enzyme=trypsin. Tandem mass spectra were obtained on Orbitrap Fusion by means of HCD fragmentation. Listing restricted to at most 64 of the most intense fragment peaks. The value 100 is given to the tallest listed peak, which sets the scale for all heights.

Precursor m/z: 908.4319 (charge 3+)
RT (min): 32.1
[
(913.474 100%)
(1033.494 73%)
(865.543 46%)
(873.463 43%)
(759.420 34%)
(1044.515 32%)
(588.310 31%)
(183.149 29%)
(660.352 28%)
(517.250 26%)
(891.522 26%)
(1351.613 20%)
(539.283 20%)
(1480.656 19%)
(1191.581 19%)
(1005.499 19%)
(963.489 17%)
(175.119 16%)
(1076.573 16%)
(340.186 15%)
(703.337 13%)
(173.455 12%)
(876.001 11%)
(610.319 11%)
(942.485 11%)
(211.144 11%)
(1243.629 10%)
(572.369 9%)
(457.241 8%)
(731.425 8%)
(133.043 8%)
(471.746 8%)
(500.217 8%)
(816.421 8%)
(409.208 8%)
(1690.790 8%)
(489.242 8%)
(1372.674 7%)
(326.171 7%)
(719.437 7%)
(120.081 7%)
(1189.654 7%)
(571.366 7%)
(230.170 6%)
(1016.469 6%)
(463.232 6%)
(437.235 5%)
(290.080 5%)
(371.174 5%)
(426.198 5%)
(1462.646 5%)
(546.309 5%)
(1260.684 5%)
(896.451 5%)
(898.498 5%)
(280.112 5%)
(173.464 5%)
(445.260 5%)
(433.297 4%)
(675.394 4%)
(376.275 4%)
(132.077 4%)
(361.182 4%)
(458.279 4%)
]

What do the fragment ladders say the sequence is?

Neutral precursor mass: 2722.274 Da, from m/z 908.4319 at charge 3+.

With water plus a proton (19.018) as the starting point, the y ladder from the C-terminus reads:
y1 175.119: +156.101 = R
y 361.182: +186.063 = a gap consistent with W, or A + D, or E + G
y 489.242: +128.060 = Q
y 588.310: +99.068 = V
y 703.337: +115.027 = D
y 816.421: +113.084 = L/I
y 913.474: +97.053 = P
y 1044.515: +131.041 = M
y 1191.581: +147.066 = F
y 1351.613: +160.032 = C(+57.02)
y 1480.656: +129.043 = E
y 1690.790: +210.134 = a gap consistent with L/I + P
Between the last y ion and the whole peptide (MH+): 1032.49 = an unresolved gap

b ladder as read from the N-terminus, with a proton (1.007) as the base:
b2 445.260: +444.253 = a gap consistent with N + T, or Q + S, after taking off the terminal +229.16
b3 546.309: +101.049 = T
b4 660.352: +114.043 = N
b5 759.420: +99.068 = V
b6 873.463: +114.043 = N
b7 1033.494: +160.031 = C(+57.02)
b9 1243.629: +210.135 = a gap consistent with L/I + P
b10 1372.674: +129.045 = E

These steps get as far as (444.253 Da)TNVNC(cam)(210.135 Da)EC(cam)FMPLDVQ(186.063 Da)R, leaving the gaps open. Read L as L or I.

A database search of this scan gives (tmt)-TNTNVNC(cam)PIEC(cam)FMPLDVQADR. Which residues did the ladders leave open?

444.253: (tmt)-TN, 444.254 by calculation
210.135: PI, 210.137 by calculation
186.063: AD, 186.064 by calculation
The peptide's calculated mass is 2722.272 Da.

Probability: 99%
Ions assigned: 120.081 = immonium F; 133.043 = immonium C(cam); 175.119 = y1; 183.149 = int(PI-CO); 211.144 = int(PI); 230.170 = whole tag; 290.080 = int(EC(cam)); 326.171 = int(PLD); 340.186 = int(PIE); 361.182 = y3; 371.174 = int(C(cam)PI); 445.260 = b2; 457.241 = y8²⁺; 489.242 = y4; 500.217 = int(C(cam)PIE); 546.309 = b3; 588.310 = y5; 660.352 = b4; 703.337 = y6; 731.425 = a5; 759.420 = b5; 816.421 = y7; 873.463 = b6; 896.451 = y8-NH3; 913.474 = y8; 1005.499 = a7; 1016.469 = b7-NH3; 1033.494 = b7; 1044.515 = y9; 1191.581 = y10; 1243.629 = b9; 1351.613 = y11; 1372.674 = b10; 1462.646 = y12-H2O; 1480.656 = y12; 1690.790 = y14